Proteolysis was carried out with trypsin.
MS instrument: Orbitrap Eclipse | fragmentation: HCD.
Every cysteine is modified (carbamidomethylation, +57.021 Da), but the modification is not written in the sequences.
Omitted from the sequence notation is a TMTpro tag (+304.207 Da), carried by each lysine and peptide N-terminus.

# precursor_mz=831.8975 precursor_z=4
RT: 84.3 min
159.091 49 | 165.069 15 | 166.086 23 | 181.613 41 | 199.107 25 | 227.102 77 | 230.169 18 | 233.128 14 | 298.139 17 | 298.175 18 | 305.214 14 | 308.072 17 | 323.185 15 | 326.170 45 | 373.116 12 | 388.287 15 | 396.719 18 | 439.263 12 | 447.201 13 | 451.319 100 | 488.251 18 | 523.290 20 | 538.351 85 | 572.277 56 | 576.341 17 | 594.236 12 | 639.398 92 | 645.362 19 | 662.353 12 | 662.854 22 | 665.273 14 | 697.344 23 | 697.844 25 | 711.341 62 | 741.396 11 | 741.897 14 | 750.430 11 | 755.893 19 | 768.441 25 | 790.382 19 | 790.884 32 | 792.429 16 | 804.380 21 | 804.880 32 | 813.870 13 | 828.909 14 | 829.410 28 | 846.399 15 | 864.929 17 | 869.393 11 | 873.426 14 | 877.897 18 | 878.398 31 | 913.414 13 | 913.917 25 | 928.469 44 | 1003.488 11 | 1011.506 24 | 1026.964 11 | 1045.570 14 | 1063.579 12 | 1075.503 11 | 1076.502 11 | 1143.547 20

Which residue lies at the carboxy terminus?
It is lysine (K).

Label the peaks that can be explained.
ion	m/z
y(1)	451.319
y(2)	538.351
y(3)	639.398
y(4)	768.441
y(5)	928.469
y(6)	1075.503
b(2)	576.341
b(5)	1003.488
b(9)++	711.341
b(10)++	804.380
b(11)++	877.897
b(12)++	913.414
y(4)-H2O	750.430
y(6)-CH4SO	1011.506
b(3)-H3PO4	645.362
b(3)-H3PO4++	323.185
b(4)-H3PO4	792.429
b(4)-H3PO4++	396.719
b(7)-H3PO4	1063.579
b(7)-H2O	1143.547
b(7)-H2O++	572.277
b(9)-H3PO4++	662.353
b(11)-H3PO4++	828.909
int TP	199.107
int PE	227.102
int APE	298.139
int M[+15.9949]C	308.072
int PEV	326.170
int PYW	447.201
int PYWM[+15.9949]	594.236
int PYWM[+15.9949]A	665.273
imm(W)	159.091
tag ion	305.214
b(10)++ isotope	804.880
b(11)-H3PO4++ isotope	829.410
b(11)++ isotope	878.398
b(12)++ isotope	913.917
y(6) isotope	1076.502

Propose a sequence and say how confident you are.
RDS[+79.9663]FIGTPYWM[+15.9949]APEVVM[+15.9949]CETSK
Assignment confidence: secure, 99%
Also possible: none